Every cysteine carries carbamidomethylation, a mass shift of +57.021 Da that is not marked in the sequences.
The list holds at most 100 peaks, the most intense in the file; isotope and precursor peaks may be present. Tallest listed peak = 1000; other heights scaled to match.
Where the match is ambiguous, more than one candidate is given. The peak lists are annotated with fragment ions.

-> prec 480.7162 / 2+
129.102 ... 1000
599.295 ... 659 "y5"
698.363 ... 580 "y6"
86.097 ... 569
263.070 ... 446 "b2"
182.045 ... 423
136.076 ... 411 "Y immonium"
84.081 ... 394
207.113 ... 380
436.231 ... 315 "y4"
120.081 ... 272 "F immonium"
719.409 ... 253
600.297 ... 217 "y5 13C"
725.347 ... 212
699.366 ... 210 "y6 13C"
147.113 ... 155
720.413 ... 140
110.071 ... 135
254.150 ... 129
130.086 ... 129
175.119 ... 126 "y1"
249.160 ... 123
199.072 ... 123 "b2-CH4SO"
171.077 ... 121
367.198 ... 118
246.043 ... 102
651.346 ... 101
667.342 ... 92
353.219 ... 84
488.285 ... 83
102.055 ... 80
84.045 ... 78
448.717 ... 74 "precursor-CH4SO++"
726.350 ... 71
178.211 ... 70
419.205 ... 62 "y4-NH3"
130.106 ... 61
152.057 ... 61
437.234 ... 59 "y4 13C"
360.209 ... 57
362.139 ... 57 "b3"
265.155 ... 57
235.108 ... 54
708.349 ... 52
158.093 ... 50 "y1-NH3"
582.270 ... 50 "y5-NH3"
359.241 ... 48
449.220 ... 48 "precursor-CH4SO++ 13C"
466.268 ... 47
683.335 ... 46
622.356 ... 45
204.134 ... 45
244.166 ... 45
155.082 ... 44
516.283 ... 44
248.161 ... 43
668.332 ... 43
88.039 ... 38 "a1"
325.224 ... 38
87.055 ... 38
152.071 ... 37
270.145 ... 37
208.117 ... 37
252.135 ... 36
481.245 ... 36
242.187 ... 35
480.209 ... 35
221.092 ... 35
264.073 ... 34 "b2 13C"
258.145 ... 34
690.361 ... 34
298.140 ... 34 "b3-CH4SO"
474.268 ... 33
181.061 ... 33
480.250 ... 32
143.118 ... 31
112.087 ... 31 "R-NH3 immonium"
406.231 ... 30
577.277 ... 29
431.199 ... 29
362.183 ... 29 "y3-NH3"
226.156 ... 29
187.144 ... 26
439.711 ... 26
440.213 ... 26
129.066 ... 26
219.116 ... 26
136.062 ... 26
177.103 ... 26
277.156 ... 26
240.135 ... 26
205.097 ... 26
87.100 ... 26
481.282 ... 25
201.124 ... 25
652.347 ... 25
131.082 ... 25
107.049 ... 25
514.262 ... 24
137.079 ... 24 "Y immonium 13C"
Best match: DM[Oxidation]VYGGFR (99%)
Modified residues: oxidation on M2
Chemical formula: C42H61N11O13S
Precursor error: +0.8 ppm
Matched intensity: 36%
Backbone bonds with an ion: 4 of 7
Observed mass: 959.418 Da
Residues whose order the peaks leave open: D1-M2, G5-F7

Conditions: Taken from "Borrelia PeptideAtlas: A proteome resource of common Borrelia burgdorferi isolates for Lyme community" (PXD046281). Source species: Borreliella burgdorferi. Sample details: run type: fraction series; strain: B31-5A4; extract: total proteome, high pH reversed-phase fractionation; fraction: fraction 1.